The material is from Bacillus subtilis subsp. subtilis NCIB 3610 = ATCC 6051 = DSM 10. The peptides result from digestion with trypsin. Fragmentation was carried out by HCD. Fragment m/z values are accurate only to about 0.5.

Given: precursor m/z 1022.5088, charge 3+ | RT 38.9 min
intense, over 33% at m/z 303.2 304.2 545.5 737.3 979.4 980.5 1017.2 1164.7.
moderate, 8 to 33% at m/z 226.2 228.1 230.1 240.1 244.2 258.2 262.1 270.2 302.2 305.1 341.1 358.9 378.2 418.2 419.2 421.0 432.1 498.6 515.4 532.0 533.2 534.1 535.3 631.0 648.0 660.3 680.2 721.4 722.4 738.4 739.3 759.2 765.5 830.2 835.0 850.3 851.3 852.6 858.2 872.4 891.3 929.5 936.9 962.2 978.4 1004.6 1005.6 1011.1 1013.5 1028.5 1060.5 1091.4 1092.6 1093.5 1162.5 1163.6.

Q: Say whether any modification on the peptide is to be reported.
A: No modifications to list.

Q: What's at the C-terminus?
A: Lysine, i.e. K.

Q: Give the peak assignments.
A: 230.1: a2, 240.1: b2-H2O, 244.2: y2-H2O, 258.2: b2, 262.1: y2, 432.1: y4, 545.5: y5, 660.3: y6, 680.2: b17+++, 721.4: b6, 759.2: y7, 835.0: y15++, 858.2: b7, 929.5: y9, 936.9: y25+++, 1028.5: y10, 1092.6: b9, 1093.5: b9 M+1

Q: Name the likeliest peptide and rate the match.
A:
* QEKPHTHYAGFTPEHNYVVAVDLGIDK, probability 99%

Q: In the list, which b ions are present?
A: b2, b6, b7, b9 and b17.

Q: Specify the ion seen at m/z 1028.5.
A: m/z 1028.5 corresponds to y10, i.e. the last 10 residues (VVAVDLGIDK), charge 1+.